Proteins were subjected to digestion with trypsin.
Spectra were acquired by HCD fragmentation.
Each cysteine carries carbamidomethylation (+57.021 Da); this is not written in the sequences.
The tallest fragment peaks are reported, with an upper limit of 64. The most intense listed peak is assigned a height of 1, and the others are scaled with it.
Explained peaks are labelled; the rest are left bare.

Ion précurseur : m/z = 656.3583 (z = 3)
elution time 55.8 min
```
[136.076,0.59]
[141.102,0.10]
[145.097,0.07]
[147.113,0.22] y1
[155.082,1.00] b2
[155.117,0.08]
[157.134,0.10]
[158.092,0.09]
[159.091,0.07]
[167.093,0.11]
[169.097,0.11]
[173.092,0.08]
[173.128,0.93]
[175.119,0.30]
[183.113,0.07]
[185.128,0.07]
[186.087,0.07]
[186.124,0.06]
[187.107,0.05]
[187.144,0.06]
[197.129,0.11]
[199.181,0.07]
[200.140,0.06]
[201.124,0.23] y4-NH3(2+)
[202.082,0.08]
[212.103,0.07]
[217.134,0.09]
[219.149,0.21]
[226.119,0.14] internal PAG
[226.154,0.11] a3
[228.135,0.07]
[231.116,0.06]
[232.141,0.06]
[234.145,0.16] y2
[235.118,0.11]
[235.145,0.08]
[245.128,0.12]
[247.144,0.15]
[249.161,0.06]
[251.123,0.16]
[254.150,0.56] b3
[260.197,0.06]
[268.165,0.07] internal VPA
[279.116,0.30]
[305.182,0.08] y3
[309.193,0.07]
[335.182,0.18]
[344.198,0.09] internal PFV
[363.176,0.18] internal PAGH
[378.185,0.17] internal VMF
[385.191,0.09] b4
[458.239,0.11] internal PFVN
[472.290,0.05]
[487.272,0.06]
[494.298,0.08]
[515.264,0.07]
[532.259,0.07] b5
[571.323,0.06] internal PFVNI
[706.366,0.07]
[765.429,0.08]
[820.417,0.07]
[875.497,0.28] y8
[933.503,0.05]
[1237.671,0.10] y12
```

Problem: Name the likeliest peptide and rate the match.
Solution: PGVMFVVPAGHPFVNIASK, probability 99%

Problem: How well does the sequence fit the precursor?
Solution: The calculated m/z is 656.3572, so the error is +1.6 ppm.